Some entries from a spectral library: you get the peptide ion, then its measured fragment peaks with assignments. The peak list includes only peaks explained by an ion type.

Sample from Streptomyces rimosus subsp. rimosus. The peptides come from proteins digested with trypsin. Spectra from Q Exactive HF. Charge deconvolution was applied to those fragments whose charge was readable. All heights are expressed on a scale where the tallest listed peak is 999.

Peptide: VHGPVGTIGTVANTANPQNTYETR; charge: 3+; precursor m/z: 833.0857
1489.792;74 b16
1479.698;42 y13
1408.640;53 y12
1391.640;33 y12-NH3
1304.707;52 b14
1294.626;33 y11
1203.646;26 b13
1193.559;101 y10
1122.521;403 y9
1105.509;29 y9-NH3
1104.525;17 y9-H2O
1089.619;117 b12
1018.573;88 b11
1008.476;999 y8
1000.563;144 b11-H2O
991.465;43 y8-NH3
919.504;130 b10
911.423;72 y7
901.493;254 b10-H2O
894.408;29 y7-NH3
818.459;51 b9
783.366;175 y6
761.434;79 b8
743.425;44 b8-H2O
669.319;87 y5
648.350;71 b7
643.845;74 b14-H2O++
630.344;26 b7-H2O
568.276;58 y4
561.767;26 y9++
547.303;23 b6
509.795;23 b11++
496.232;31 y8-NH3++
490.282;36 b5
460.255;28 b10++
405.213;31 y3
340.163;31 NPQ internal
329.185;20 GTIG internal
294.157;40 b3
287.136;35 ANT internal
276.168;118 y2
269.126;52 ANT-H2O internal
254.151;25 GPV internal
237.135;124 b2
226.119;59 PQ internal
216.098;60 NT internal
209.139;18 a2
198.124;17 PQ-CO internal
198.088;27 NT-H2O internal
186.088;22 AN internal
175.119;75 y1
173.091;20 TA internal
Confidence: 99%

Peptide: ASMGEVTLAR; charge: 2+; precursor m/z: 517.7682
963.500;41 y9
876.463;250 y8
745.422;999 y7
727.412;35 y7-H2O
688.402;174 y6
559.358;354 y5
460.289;286 y4
359.241;58 y3
318.113;65 MGE internal
286.141;40 GEV internal
272.106;45 b3-H2O
271.177;48 y5-H2O++
246.157;61 y2
229.131;23 y2-NH3
219.080;38 SM internal
215.139;46 TL internal
201.124;50 VT internal
197.130;44 TL-H2O internal
191.086;138 SM-CO internal
189.070;75 MG internal
187.072;47 GE internal
183.114;21 VT-H2O internal
175.120;370 y1
173.129;138 VT-CO internal
161.075;19 MG-CO internal
159.077;160 b2
158.093;59 y1-NH3
157.109;30 y1-H2O
141.066;33 b2-H2O
131.082;163 a2
112.088;54 imm(R-NH3)
104.054;923 imm(M)
102.056;76 imm(E)
86.097;475 imm(L/I)
84.045;63 imm(E-H2O)
74.061;83 imm(T)
72.082;158 imm(V)
Confidence: 99%

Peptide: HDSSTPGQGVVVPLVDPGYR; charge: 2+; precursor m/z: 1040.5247
1827.967;62 y18
1588.808;141 b16
1552.853;317 y15
1270.722;81 y12
1164.570;179 b12
1114.638;49 y10
1065.501;74 b11
1032.022;28 p-NH3++
1031.530;16 p-H2O++
1015.569;56 y9
966.433;37 b10
916.493;208 y8
867.373;15 b9
810.342;36 b8
607.286;18 y5
538.300;27 PGQGVV internal
528.207;91 b5
510.196;103 b5-H2O
500.210;21 a5
492.258;999 y4
475.231;24 y4-NH3
439.230;13 PGQGV internal
427.156;24 b4
409.145;24 b4-H2O
340.125;35 b3
322.112;11 b3-H2O
318.144;18 PGY internal
Confidence: 99%